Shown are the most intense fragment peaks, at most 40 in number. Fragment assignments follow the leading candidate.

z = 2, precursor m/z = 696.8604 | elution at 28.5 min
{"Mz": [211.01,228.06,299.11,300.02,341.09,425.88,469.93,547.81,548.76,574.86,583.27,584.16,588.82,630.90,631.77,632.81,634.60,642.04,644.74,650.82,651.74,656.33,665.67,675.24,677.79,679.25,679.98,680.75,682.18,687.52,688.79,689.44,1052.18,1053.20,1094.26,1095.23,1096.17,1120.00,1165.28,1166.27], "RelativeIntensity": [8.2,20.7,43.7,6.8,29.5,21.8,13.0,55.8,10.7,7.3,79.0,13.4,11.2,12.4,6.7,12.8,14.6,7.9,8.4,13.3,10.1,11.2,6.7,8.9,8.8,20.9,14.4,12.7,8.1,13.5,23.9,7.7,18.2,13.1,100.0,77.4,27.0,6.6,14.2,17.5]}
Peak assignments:
341.09 y3
469.93 y4
1094.26 y11
547.81 y11 2+
1165.28 y12
583.27 y12 2+
228.06 b2
299.11 b3
1052.18 b11
211.01 b2-NH3
687.52 p-H2O 2+
1053.20 b11 isotope
1095.23 y11 isotope
Candidates: {"NLAPVQEGGGEPPK": "50%", "NLAPINEGGGEPPK": "15%", "something else": "35%"}
The evidence is split between these peptides.

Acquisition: The peptides come from proteins digested with trypsin. MS2 fragmentation method: CID. MS2 resolution: low (0.5 m/z tolerance).